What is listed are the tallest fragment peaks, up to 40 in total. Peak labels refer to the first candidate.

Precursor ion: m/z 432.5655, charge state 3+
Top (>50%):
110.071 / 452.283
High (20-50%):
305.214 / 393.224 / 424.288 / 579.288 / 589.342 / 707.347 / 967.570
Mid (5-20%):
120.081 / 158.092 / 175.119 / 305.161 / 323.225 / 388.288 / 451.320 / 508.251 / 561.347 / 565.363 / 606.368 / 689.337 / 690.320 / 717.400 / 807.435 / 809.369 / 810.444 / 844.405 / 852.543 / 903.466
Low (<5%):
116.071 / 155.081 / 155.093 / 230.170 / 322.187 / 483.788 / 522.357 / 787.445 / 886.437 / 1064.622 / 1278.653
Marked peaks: 175.119 y1 +R, 322.187 y2 +F, 393.224 y3 +A, 508.251 y4 +D, 579.288 y5 +A, 707.347 y6 +Q, 844.405 y7 +H, 452.283 b1 +[TMTpro]-F, 589.342 b2 +H, 717.400 b3 +Q, 903.466 b5 +AD, 158.092 y1-NH3, 305.161 y2-NH3, 689.337 y6-H2O, 690.320 y6-NH3, 886.437 b5-NH3, 424.288 a1, 561.347 a2, 110.071 H immonium, 120.081 F immonium, 305.214 tag ion
Best hit: [TMTpro]-FHQADAFR
Chance of being right: 99%
Mass error: +0.3 ppm
Matched intensity: 76%
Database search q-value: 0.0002
Precursor neutral mass: 1294.675 Da

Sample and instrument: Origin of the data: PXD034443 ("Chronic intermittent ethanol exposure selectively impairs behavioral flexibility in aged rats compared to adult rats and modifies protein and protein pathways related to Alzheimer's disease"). The sample under study is from Rattus norvegicus. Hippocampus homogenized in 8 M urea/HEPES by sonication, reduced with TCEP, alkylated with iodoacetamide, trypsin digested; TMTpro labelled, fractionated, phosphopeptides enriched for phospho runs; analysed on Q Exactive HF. Conditions of this sample: material: hippocampus; time: aged (70 weeks old at start); tmt mix: ethanol gavage and water gavage rats; fraction: 4. Enzyme used for proteolysis: trypsin. The measurements were made on Q Exactive HF.